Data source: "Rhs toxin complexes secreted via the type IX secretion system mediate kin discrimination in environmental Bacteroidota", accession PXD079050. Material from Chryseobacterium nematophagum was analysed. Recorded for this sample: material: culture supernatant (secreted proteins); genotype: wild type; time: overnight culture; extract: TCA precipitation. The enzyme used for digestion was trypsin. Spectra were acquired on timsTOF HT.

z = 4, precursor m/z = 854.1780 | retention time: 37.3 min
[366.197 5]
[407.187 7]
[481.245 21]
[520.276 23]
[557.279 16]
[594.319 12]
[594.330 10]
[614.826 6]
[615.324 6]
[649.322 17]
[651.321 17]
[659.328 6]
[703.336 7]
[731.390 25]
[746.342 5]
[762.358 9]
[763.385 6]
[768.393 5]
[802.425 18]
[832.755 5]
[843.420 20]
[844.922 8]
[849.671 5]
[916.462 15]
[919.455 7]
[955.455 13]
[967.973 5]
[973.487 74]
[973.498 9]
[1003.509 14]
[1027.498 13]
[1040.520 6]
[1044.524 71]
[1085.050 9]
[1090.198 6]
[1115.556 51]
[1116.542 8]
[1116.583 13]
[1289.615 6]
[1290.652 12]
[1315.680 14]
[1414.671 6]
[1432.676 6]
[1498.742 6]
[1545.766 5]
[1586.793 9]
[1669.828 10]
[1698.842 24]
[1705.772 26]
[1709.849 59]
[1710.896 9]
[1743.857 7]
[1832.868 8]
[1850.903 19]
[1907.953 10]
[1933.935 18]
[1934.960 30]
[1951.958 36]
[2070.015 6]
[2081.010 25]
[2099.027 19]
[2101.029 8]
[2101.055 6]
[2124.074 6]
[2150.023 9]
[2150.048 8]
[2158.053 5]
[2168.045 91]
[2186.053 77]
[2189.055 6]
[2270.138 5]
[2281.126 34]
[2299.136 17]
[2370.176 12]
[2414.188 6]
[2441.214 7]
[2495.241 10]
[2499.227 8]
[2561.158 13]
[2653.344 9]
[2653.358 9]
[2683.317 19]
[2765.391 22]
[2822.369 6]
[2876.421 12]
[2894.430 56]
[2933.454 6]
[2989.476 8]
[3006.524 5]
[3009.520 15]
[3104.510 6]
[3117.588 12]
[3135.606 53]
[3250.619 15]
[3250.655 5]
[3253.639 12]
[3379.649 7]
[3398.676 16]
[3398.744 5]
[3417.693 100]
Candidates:
  YDKIENGVNTRPQATYTFSLAAGNAHIGNYK (confidence 99%)
Formula: C151H229N43O48
Calculated monoisotopic mass: 3412.6800 Da
Precursor mass error: +0.8 ppm
Bonds covered: 21 of 30
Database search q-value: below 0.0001
Protein's organism: Chryseobacterium nematophagum
Stretches of unproven order: N6-V8, N9-R11, P12-A14, T15-Y16, G28-N29, Y30-K31
Interpreted peaks: 481.245 -> y4 | 594.330 -> y5 | 731.390 -> y6 | 366.197 -> y6++ | 802.425 -> y7 | 916.462 -> y8 | 973.487 -> y9 | 1044.524 -> y10 | 1115.556 -> y11 | 614.826 -> y12++ | 1315.680 -> y13 | 2124.074 -> y20 | 2495.241 -> y23 | 2765.391 -> y26 | 2894.430 -> y27 | 3135.606 -> y29 | 3250.619 -> y30 | 407.187 -> b3 | 520.276 -> b4 | 649.322 -> b5 | 919.455 -> b8 | 1290.652 -> b11 | 1586.793 -> b14 | 1850.903 -> b16 | 1951.958 -> b17 | 651.321 -> b17+++ | 2099.027 -> b18 | 2186.053 -> b19 | 2299.136 -> b20 | 2370.176 -> b21 | 2441.214 -> b22 | 2683.317 -> b25 | 2933.454 -> b27 | 3104.510 -> b29 | 1027.498 -> y10-NH3 | 1545.766 -> y15-H2O | 1709.849 -> y16-NH3 | 2876.421 -> y27-H2O | 2989.476 -> y28-H2O | 3117.588 -> y29-H2O | 746.342 -> b6-NH3 | 1116.542 -> b10-H2O | 1498.742 -> b13-NH3 | 1669.828 -> b15-H2O | 1933.935 -> b17-H2O | 967.973 -> b17-NH3++ | 2081.010 -> b18-H2O | 2168.045 -> b19-H2O | 2281.126 -> b20-H2O | 2158.053 -> a19 | 849.671 -> precursor-H2O++++ | 615.324 -> y12++ isotope